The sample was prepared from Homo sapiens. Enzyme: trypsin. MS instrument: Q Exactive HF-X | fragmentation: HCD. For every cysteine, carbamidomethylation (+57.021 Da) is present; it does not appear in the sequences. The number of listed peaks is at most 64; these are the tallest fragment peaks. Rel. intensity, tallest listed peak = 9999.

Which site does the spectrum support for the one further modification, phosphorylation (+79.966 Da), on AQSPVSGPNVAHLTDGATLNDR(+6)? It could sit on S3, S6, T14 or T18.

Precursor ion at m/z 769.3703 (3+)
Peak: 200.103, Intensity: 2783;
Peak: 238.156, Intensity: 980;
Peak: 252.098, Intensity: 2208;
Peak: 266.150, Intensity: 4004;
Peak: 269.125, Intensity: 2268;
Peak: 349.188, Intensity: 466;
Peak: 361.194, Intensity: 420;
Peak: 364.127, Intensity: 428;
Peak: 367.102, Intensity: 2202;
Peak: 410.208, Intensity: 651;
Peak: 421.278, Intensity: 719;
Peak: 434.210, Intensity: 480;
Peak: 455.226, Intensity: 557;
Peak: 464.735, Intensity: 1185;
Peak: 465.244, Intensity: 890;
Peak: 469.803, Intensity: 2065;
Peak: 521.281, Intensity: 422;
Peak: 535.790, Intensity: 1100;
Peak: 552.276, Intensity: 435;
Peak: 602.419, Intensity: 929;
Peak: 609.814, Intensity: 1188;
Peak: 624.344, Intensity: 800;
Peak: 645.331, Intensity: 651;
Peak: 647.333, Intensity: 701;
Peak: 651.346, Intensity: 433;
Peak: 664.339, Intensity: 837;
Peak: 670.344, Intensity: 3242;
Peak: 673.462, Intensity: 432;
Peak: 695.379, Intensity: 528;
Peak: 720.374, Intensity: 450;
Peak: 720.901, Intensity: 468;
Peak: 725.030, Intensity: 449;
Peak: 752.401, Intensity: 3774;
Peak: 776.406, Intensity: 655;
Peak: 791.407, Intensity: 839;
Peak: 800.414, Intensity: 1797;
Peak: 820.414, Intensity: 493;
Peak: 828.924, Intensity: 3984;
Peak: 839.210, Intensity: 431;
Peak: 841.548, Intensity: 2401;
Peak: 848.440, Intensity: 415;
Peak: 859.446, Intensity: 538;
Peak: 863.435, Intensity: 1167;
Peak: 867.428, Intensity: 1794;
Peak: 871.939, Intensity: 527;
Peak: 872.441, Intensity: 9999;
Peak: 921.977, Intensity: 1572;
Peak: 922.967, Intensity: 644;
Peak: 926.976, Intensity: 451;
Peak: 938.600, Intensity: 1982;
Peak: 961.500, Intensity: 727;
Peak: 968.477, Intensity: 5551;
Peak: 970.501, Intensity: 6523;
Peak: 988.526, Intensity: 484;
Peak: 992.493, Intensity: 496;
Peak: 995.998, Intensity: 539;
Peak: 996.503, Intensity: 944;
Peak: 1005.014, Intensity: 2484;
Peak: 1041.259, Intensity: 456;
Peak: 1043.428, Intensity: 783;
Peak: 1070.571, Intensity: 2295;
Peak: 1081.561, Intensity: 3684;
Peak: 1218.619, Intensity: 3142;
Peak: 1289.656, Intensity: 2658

Result: site S3, AQS(ph)PVSGPNVAHLTDGATLNDR(+6). It is S3, and not S6, that fits b3 at 367.102, y17++ at 872.441 and y19++ at 970.501. y17++ at 872.441, y9 at 968.477 and y19++ at 970.501: consistent with S3, not with T14. Ion(s) y17++ at 872.441, y9 at 968.477 and y19++ at 970.501: match for S3, no match for T18.

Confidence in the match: 99%
Fragment ions: 200.10 [b2] | 269.13 [b3-H3PO4] | 364.13 [int S(ph)PV] | 367.10 [b3] | 410.21 [y3] | 465.24 [b5-H3PO4] | 552.28 [b6-H3PO4] | 609.81 [y11++] | 624.34 [y5] | 645.33 [y12++] | 647.33 [y19+++] | 695.38 [y6] | 752.40 [y7] | 791.41 [y15-H2O++] | 800.41 [y15++] | 820.41 [y16-NH3++] | 828.92 [y16++] | 863.44 [y17-H2O++] | 867.43 [y8] | 872.44 [y17++] | 921.98 [y18++] | 961.50 [y19-H2O++] | 968.48 [y9] | 970.50 [y19++] | 1005.01 [y20-H3PO4++] | 1081.56 [y10] | 1218.62 [y11] | 1289.66 [y12]